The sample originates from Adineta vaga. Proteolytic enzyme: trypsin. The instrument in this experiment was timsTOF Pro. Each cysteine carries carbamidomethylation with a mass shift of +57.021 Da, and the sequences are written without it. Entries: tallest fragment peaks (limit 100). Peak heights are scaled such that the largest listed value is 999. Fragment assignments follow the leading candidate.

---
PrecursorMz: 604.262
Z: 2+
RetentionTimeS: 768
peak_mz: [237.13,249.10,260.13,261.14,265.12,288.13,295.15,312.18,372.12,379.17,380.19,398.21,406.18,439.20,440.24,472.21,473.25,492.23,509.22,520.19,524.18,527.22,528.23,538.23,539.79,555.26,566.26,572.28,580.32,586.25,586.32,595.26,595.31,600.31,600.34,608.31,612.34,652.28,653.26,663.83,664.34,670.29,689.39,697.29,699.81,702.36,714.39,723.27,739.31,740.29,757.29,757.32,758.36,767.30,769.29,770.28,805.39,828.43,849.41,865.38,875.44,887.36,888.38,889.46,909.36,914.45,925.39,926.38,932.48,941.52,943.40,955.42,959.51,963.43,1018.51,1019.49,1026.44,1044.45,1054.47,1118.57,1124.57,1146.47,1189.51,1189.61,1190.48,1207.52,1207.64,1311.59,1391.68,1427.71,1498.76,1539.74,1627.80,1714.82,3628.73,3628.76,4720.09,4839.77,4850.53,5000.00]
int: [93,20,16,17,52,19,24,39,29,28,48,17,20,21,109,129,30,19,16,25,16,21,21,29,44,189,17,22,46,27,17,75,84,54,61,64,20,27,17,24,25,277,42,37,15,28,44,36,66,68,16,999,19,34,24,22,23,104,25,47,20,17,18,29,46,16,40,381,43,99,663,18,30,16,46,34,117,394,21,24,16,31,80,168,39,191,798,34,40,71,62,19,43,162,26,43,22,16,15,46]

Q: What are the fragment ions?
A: a2 = 237.13, b2 = 265.12, int(TW) = 288.13, y2-17 = 295.15, y2 = 312.18, y6^2 = 379.17, y3 = 440.24, y7^2 = 472.21, b4 = 538.23, y4 = 555.26, precursor-18^2 = 595.26, y5-18 = 652.28, b5 = 653.26, y5 = 670.29, y6-18 = 739.31, y6-17 = 740.29, y6 = 757.32, y7-18 = 925.39, y7-17 = 926.38, y7 = 943.40, y8-18 = 1026.44, y8 = 1044.45, precursor = 1207.52

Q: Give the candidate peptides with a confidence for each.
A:
1. YTWSDDQHR 99%
Probable co-eluting peptide: EHLNIQGSGPR/2 at m/z 604.31, with b3 = 380.19, y5 = 473.25, y7 = 714.39, y8 = 828.43, y9 = 941.52